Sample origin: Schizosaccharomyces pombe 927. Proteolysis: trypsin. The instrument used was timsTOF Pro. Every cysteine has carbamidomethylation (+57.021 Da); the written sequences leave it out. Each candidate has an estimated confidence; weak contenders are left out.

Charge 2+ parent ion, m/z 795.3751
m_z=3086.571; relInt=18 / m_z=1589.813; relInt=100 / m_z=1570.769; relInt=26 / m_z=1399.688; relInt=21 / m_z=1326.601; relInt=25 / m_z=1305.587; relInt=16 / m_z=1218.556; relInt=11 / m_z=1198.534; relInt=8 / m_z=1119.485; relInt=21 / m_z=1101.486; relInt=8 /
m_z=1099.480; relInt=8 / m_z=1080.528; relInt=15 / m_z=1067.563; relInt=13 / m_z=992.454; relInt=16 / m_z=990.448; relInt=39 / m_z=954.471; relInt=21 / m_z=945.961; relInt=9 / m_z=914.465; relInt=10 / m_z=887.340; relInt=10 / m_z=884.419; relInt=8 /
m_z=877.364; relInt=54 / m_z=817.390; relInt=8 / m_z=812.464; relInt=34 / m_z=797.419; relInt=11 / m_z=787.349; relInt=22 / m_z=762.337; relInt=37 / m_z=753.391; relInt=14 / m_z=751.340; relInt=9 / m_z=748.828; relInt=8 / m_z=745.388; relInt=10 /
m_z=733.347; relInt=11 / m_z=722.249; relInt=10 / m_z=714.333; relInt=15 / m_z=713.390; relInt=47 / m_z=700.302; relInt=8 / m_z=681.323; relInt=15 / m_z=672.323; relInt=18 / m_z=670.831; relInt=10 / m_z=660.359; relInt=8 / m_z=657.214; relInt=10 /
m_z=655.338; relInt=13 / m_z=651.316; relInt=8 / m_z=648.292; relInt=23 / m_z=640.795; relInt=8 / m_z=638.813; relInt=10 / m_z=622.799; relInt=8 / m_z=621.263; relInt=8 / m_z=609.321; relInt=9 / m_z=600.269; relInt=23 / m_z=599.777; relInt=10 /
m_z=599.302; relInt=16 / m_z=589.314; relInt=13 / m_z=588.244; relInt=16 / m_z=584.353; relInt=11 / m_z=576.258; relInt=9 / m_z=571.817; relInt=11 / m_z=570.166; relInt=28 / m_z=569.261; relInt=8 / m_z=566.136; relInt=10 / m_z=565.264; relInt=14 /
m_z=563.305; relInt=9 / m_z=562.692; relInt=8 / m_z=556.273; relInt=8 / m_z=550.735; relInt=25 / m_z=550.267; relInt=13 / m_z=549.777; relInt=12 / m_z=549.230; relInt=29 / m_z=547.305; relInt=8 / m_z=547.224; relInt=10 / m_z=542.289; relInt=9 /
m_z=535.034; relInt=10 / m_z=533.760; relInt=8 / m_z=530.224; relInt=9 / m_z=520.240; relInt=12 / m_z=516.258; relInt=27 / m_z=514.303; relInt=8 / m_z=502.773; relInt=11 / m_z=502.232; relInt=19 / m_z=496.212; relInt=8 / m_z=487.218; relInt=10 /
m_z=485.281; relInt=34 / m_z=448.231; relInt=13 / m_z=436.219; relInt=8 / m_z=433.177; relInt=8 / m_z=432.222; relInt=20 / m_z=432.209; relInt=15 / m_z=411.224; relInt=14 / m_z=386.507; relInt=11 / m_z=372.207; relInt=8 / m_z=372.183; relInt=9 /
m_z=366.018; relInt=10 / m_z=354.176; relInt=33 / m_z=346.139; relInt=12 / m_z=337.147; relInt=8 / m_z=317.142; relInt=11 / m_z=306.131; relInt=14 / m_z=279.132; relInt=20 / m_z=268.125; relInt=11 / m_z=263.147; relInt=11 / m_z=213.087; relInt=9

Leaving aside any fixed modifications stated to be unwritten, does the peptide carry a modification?
None.

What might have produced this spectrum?
NGLSVEIDNTDAEGR
Estimated confidence: 0.99

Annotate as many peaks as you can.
{"y4": 432.222, "y6": 648.292, "y7": 762.337, "y8": 877.364, "y9": 990.448, "y10": 1119.485, "y11": 1218.556, "y12": 1305.587, "b4": 372.183, "b7": 713.390, "y5-NH3": 530.224, "y9-NH3²⁺": 487.218, "y10-H2O": 1101.486, "b3-NH3": 268.125, "b4-H2O": 354.176}

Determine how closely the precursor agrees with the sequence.
The error is +1.7 ppm relative to the theoretical m/z of 795.3737.